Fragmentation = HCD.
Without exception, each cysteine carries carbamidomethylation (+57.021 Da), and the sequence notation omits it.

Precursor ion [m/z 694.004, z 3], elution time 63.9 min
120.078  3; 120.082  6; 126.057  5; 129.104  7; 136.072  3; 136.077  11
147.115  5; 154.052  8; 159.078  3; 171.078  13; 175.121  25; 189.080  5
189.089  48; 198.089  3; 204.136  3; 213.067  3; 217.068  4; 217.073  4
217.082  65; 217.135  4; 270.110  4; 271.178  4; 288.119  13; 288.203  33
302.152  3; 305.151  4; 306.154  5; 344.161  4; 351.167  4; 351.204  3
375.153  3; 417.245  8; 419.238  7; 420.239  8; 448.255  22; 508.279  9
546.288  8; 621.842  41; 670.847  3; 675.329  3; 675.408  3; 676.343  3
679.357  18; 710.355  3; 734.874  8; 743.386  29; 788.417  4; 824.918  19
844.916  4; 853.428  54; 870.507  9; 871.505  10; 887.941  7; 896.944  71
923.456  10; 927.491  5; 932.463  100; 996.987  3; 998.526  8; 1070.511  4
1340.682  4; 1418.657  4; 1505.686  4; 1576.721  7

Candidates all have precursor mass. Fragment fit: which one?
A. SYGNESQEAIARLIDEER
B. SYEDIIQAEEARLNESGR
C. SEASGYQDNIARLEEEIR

Option C: SEASGYQDNIARLEEEIR. The matched b and y ions number 3 for A, 3 for B and 18 for C.

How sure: 0.99
Assigned peaks: 136.077 -> imm. Y; 159.078 -> int AS; 175.121 -> y1+; 189.089 -> a2+; 217.082 -> b2+; 270.110 -> b3-H2O+; 271.178 -> y2-NH3+; 288.119 -> b3+; 288.203 -> y2+; 375.153 -> b4+; 417.245 -> y3+; 508.279 -> y8++; 546.288 -> y4+; 621.842 -> y10++; 670.847 -> y11-NH3++; 675.329 -> y5+; 679.357 -> y11++; 734.874 -> y12-NH3++; 743.386 -> y12++; 788.417 -> y6+; 824.918 -> y13++; 844.916 -> y14-NH3++; 853.428 -> y14++; 887.941 -> y15-H2O++; 896.944 -> y15++; 923.456 -> y16-H2O++; 927.491 -> y7-NH3+; 932.463 -> y16++; 996.987 -> y17++; 998.526 -> y8-NH3+; 1340.682 -> y11-NH3+